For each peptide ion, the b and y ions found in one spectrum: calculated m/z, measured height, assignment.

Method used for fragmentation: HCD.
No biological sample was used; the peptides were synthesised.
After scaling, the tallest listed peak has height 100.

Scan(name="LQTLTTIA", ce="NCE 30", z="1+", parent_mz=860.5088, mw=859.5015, moz=np.array([203.139, 242.150, 304.187, 343.198, 405.234, 456.282, 518.318, 557.329, 658.377, 771.461]), relInt=np.array([7.00, 83.01, 3.00, 100.00, 4.00, 24.00, 4.00, 16.00, 8.00, 4.00]), label=["y2", "b2", "y3", "b3", "y4", "b4", "y5", "b5", "b6", "b7"])

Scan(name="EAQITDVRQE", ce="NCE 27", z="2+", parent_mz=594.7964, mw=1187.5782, moz=np.array([148.060, 201.087, 276.119, 329.146, 374.185, 430.727, 432.220, 442.230, 494.757, 521.270, 530.275, 531.289, 543.277, 646.315, 658.304, 747.363, 757.373, 860.447, 913.474, 988.506]), relInt=np.array([5.00, 3.00, 3.00, 28.00, 2.00, 1.00, 18.99, 6.00, 7.00, 2.00, 2.00, 27.00, 2.00, 33.01, 2.00, 100.00, 2.00, 49.00, 3.00, 7.00]), label=["y1", "b2", "y2", "b3", "y6++", "y7++", "y3", "b4", "y8++", "b9++", "y9++", "y4", "b5", "y5", "b6", "y6", "b7", "y7", "b8", "y8"])

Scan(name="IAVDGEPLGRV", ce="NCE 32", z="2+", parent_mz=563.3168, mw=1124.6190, moz=np.array([118.086, 185.128, 271.176, 274.187, 284.197, 331.209, 399.224, 444.293, 541.346, 670.388, 727.410, 842.437, 941.505, 1012.542]), relInt=np.array([4.00, 64.99, 4.00, 2.00, 5.00, 5.00, 4.00, 2.00, 100.00, 11.00, 66.99, 99.02, 74.02, 34.01]), label=["y1", "b2", "y5++", "y2", "b3", "y3", "b4", "y4", "y5", "y6", "y7", "y8", "y9", "y10"])

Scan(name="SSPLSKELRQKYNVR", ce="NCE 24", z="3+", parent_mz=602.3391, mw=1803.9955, moz=np.array([538.820, 710.905, 815.973]), relInt=np.array([66.71, 66.71, 100.00]), label=["y8++", "y11++", "y13++"])

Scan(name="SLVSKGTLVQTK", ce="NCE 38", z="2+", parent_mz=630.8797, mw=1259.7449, moz=np.array([147.113, 201.123, 248.160, 300.192, 376.219, 387.224, 437.771, 475.287, 481.287, 530.822, 572.340, 587.364, 588.372, 673.388, 689.419, 746.441, 786.472, 874.536, 885.540, 961.568, 1060.636]), relInt=np.array([18.01, 100.00, 35.01, 17.00, 22.00, 6.00, 7.00, 25.00, 8.00, 5.00, 5.00, 4.00, 9.00, 6.00, 9.00, 60.99, 9.00, 20.00, 5.00, 39.99, 16.00]), label=["y1", "b2", "y2", "b3", "y3", "b4", "y8++", "y4", "y9++", "y10++", "b6", "y11++", "y5", "b7", "y6", "y7", "b8", "y8", "b9", "y9", "y10"])

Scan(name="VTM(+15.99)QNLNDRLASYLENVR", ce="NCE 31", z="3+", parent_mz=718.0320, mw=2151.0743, moz=np.array([175.119, 201.123, 274.187, 348.159, 388.230, 397.214, 476.217, 517.273, 544.761, 590.260, 610.841, 630.357, 668.354, 680.338, 703.344, 725.376, 781.918, 793.420, 838.939, 880.452, 902.969, 951.489, 976.486, 1027.010, 1064.573]), relInt=np.array([14.00, 21.00, 2.00, 3.00, 12.00, 1.00, 2.00, 18.99, 3.00, 3.00, 31.01, 23.00, 13.00, 1.00, 3.00, 42.99, 39.99, 14.00, 75.98, 30.00, 100.00, 15.00, 42.99, 12.00, 5.00]), label=["y1", "b2", "y2", "b3", "y3", "y6++", "b4", "y4", "b9++", "b5", "y10++", "y5", "y11++", "b12++", "b6", "y12++", "y13++", "y6", "y14++", "y7", "y15++", "y8", "y16++", "y17++", "y9"])

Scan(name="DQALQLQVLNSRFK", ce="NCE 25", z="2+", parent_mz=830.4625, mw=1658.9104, moz=np.array([244.093, 294.181, 315.130, 428.214, 450.282, 537.314, 556.273, 616.859, 651.357, 669.357, 673.401, 708.920, 764.441, 772.949, 797.415, 863.510, 896.484, 991.568, 1009.568, 1104.652, 1232.711, 1345.795, 1366.744, 1416.832]), relInt=np.array([45.00, 14.00, 91.99, 37.01, 5.00, 20.00, 25.00, 16.00, 48.00, 33.01, 37.99, 49.00, 72.02, 100.00, 16.00, 52.98, 26.00, 79.00, 12.00, 62.01, 71.00, 11.00, 9.00, 10.00]), label=["b2", "y2", "b3", "b4", "y3", "y4", "b5", "y10++", "y5", "b6", "y11++", "y12++", "y6", "y13++", "b7", "y7", "b8", "y8", "b9", "y9", "y10", "y11", "b12", "y12"])

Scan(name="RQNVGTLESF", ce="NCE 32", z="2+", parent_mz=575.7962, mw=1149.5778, moz=np.array([166.086, 253.118, 285.167, 328.677, 382.161, 385.219, 399.210, 498.278, 555.300, 656.347, 769.432, 898.474, 985.506]), relInt=np.array([77.00, 62.99, 3.00, 6.00, 2.00, 2.00, 7.00, 15.00, 15.00, 60.01, 56.98, 100.00, 23.00]), label=["y1", "y2", "b2", "b6++", "y3", "b7++", "b3", "b4", "b5", "b6", "b7", "b8", "b9"])

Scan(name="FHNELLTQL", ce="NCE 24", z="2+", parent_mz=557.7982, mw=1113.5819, moz=np.array([132.102, 260.160, 285.135, 321.156, 361.208, 377.698, 399.178, 428.222, 474.292, 492.251, 528.220, 641.304, 754.388, 855.436, 983.495]), relInt=np.array([15.00, 28.00, 8.00, 1.00, 26.00, 6.00, 2.00, 22.00, 4.00, 11.00, 9.00, 40.99, 100.00, 37.99, 23.00]), label=["y1", "y2", "b2", "b5++", "y3", "b6++", "b3", "b7++", "y4", "b8++", "b4", "b5", "b6", "b7", "b8"])

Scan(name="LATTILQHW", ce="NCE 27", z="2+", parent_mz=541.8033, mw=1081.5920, moz=np.array([185.128, 205.097, 286.176, 342.156, 348.695, 387.224, 399.219, 439.758, 449.743, 470.215, 485.261, 500.308, 583.299, 613.392, 696.383, 797.430, 898.478, 969.515]), relInt=np.array([77.98, 23.00, 20.00, 58.01, 6.00, 9.00, 4.00, 2.00, 17.00, 22.00, 1.00, 7.00, 77.00, 1.00, 60.99, 54.00, 100.00, 31.01]), label=["b2", "y1", "b3", "y2", "y5++", "b4", "y6++", "b8++", "y7++", "y3", "y8++", "b5", "y4", "b6", "y5", "y6", "y7", "y8"])

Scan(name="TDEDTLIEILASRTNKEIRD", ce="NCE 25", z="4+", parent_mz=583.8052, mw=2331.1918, moz=np.array([134.045, 217.082, 346.124, 434.909, 461.151, 472.604, 515.618, 553.313, 559.799, 591.007, 595.318, 624.690, 651.860, 663.032, 675.283, 706.046, 708.402, 744.389, 772.923, 829.465, 886.007, 917.410]), relInt=np.array([22.00, 41.99, 10.00, 7.00, 8.00, 8.00, 7.00, 12.00, 9.00, 8.00, 74.02, 8.00, 83.98, 24.00, 21.00, 100.00, 45.00, 42.99, 75.00, 20.00, 9.00, 18.99]), label=["y1", "b2", "b3", "y11+++", "b4", "y12+++", "y13+++", "y14+++", "y9++", "y15+++", "y10++", "y16+++", "y11++", "y17+++", "b6", "y18+++", "y12++", "y19+++", "y13++", "y14++", "y15++", "b8"])

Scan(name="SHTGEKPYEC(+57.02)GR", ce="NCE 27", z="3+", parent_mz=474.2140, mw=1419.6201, moz=np.array([175.119, 225.098, 326.146, 369.182, 391.169, 392.171, 450.714, 455.216, 512.210, 519.737, 521.214, 548.248, 598.772, 640.305, 684.277, 781.330, 909.425]), relInt=np.array([1.22, 62.21, 8.54, 2.44, 31.71, 7.32, 1.22, 15.86, 6.10, 2.44, 14.64, 24.39, 100.00, 4.88, 12.19, 46.34, 1.22]), label=["y1", "b2", "b3", "b7++", "y6++", "y3", "b8++", "y7++", "b5", "y8++", "y4", "y9++", "y10++", "b6", "y5", "y6", "y7"])